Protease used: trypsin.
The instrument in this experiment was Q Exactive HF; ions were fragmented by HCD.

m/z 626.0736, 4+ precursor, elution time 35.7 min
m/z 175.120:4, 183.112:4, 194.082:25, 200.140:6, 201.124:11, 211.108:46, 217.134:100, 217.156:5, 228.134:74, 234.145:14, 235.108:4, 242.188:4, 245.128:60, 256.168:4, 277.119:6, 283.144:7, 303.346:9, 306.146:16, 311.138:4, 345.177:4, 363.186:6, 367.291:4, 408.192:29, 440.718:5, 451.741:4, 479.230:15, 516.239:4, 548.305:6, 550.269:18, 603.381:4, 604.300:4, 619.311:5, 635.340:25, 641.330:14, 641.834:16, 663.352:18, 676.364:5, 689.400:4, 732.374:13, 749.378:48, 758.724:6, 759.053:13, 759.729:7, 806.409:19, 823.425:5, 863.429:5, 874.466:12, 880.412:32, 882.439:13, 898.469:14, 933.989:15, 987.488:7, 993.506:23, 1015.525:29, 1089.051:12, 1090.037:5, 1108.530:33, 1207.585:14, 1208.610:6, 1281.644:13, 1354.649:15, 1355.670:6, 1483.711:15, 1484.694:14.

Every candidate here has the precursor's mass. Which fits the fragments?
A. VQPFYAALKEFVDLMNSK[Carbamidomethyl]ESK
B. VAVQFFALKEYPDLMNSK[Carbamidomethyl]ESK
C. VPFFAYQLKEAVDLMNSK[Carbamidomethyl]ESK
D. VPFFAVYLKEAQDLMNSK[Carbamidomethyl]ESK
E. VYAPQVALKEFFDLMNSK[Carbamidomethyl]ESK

Answer: A (VQPFYAALKEFVDLMNSK[Carbamidomethyl]ESK). b and y ions matched: 20 for A, 10 for B, 12 for C, 10 for D and 10 for E.

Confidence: very likely, 90%
Fragment assignments: y2 234.15; y3 363.19; y4 548.31; y5 635.34; y6 749.38; y7 880.41; y7(2+) 440.72; y8 993.51; y9 1108.53; y10 1207.59; y10(2+) 604.30; y11 1354.65; y12 1483.71; y13(2+) 806.41; y15(2+) 898.47; y17(2+) 1015.53; y18(2+) 1089.05; y19(3+) 758.72; b2 228.13; b16(2+) 933.99; y3-18 345.18; b2-17 211.11; a2 200.14; int(PF-28) 217.13; int(YA) 235.11; int(LK) 242.19; int(PF) 245.13; int(AAL) 256.17; int(EF) 277.12; int(FY-28) 283.14; int(YAA) 306.15; int(FY) 311.14; int(PFY) 408.19; int(PFYA) 479.23; int(NSK[Carbamidomethyl]E) 516.24; int(PFYAA) 550.27; int(PFYAAL) 663.35; y19(3+) 13C 759.05